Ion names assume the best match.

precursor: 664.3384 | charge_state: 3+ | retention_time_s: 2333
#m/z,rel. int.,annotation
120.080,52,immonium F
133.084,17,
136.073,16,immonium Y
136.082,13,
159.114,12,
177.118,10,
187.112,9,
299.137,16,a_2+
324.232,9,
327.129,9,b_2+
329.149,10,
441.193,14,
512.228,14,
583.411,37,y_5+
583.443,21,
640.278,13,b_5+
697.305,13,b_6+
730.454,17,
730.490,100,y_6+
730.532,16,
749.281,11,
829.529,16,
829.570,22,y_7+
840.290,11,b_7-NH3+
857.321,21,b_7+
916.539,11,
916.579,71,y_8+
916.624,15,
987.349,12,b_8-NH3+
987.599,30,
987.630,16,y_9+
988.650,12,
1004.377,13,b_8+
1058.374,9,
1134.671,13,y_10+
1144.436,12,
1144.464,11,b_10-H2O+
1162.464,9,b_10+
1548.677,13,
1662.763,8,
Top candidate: YYNAQGC(cam)FASVFPILLK - confident
Formula: C95H139N21O24S
Calculated mass: 1990.0023 Da
Explained intensity: 60%
Bonds covered: 9 of 16
Neutral mass: 1989.993 Da
Residues whose order the peaks leave open: N3-Q5, P13-K17

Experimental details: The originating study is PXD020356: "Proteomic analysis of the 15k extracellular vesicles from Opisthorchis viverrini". The biological material was derived from Opisthorchis viverrini. The study characterises the proteome of the larger extracellular vesicles (microvesicles pelleting at 15,000 g) released by the liver fluke Opisthorchis viverrini. Vesicles were split into surface-exposed peptides, luminal cargo and membrane-associated proteins, and each fraction was analysed by LC-MS/MS. Conditions of this sample: material: extracellular vesicles pelleting at 15,000 g (microvesicles); extract: EV cargo (luminal) proteins. Enzyme used for proteolysis: trypsin. Analysis was carried out on TripleTOF 6600.